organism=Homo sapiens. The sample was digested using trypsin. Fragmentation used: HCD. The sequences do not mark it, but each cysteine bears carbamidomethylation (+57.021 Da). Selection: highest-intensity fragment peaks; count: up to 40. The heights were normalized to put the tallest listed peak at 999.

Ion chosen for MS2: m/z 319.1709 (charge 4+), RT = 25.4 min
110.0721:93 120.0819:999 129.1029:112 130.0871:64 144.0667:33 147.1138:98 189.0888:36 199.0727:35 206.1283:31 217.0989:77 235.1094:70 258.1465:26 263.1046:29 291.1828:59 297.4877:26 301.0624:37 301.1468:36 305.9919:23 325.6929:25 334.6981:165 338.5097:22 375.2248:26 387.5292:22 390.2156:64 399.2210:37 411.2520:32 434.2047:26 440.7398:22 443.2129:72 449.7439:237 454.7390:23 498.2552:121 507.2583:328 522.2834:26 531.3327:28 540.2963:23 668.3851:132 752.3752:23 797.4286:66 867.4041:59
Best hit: LFDTQ(deam)HRVEK (prob. 99%)
Modifications: deamidation on Q5
Precursor error: +6.5 ppm
Protein: tRNA wybutosine-synthesizing protein 2 homolog (TRMT12, Q53H54)
Residues: 42-51
Protein's organism: Homo sapiens
Order not fixed by the main ion series: V8-E9
Fragment assignments: {"imm H": 110.0721, "imm F": 120.0819, "y(1)-H2O": 129.1029, "y(1)-NH3": 130.0871, "y(1)": 147.1138, "int FD-CO": 235.1094, "y(2)-H2O": 258.1465, "int FD": 263.1046, "y(5)-H2O++": 325.6929, "y(5)++": 334.6981, "y(8)+++": 338.5097, "y(3)": 375.2248, "y(9)+++": 387.5292, "y(6)-H2O++": 390.2156, "y(6)++": 399.2210, "y(7)-H2O++": 440.7398, "y(7)++": 449.7439, "y(8)-H2O++": 498.2552, "y(8)++": 507.2583, "int Q(deam)HRV": 522.2834, "y(4)": 531.3327, "y(5)": 668.3851, "y(6)": 797.4286}